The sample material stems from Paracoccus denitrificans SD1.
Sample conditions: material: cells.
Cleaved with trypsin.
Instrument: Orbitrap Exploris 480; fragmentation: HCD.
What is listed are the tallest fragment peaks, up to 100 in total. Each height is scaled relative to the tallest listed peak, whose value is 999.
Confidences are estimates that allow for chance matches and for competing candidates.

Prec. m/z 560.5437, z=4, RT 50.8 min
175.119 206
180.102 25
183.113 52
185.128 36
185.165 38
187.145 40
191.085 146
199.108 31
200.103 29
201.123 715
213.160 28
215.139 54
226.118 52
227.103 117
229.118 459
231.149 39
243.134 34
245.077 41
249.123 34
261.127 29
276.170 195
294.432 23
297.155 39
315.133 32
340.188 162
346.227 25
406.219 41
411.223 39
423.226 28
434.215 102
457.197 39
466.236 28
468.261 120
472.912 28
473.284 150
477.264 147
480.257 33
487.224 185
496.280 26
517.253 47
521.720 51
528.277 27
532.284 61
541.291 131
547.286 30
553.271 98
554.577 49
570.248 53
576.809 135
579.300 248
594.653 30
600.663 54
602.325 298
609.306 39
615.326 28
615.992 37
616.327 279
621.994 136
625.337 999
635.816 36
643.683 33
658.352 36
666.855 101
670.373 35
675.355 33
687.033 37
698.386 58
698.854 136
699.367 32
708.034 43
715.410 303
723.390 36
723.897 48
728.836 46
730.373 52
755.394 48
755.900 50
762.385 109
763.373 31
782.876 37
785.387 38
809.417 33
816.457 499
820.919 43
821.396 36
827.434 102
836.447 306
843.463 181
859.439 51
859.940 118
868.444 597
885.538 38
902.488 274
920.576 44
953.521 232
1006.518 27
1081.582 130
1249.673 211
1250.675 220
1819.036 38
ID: VEFKPELM(+15.99)PAGAHTIEAQVR - confident
Modifications: oxidation on M8 | Theoretical neutral mass: 2238.1467 Da | Bond coverage: 14 of 19 | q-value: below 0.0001 | Protein's organism: Paracoccus denitrificans | Order taken from the database: V1-E2, P5-E6, G11-A12, A17-V19
Peak identities: 175.12 (y_1), 187.15 (internal TI-CO), 199.11 (internal PE-CO), 200.10 (internal AQ), 201.12 (a_2), 215.14 (internal TI), 226.12 (internal PAG), 227.10 (internal PE), 229.12 (b_2), 243.13 (internal EL), 261.13 (internal LM(+15.99)), 276.17 (internal FK), 297.16 (internal PAGA), 340.19 (internal PEL), 434.22 (internal PAGAH), 466.24 (y_13³⁺), 468.26 (y_8-H2O²⁺), 473.28 (y_4), 477.26 (y_8²⁺), 487.22 (internal PELM(+15.99)), 532.28 (y_10-H2O²⁺), 541.29 (y_10²⁺), 576.81 (y_11²⁺), 579.30 (y_16³⁺), 602.33 (y_5), 616.33 (y_12-H2O²⁺), 621.99 (y_17³⁺), 625.34 (y_12²⁺), 666.86 (y_13-CH4SO²⁺), 698.39 (y_6-NH3), 698.85 (y_13²⁺), 715.41 (y_6), 730.37 (b_6), 755.39 (y_14²⁺), 755.90 (y_14²⁺+i), 816.46 (y_7), 836.45 (y_16-CH4SO²⁺), 843.46 (b_7), 859.44 (y_16-H2O²⁺), 859.94 (y_16-NH3²⁺), 868.44 (y_16²⁺), 953.52 (y_8), 1081.58 (y_10), 1249.67 (y_12), 1250.68 (y_12+i)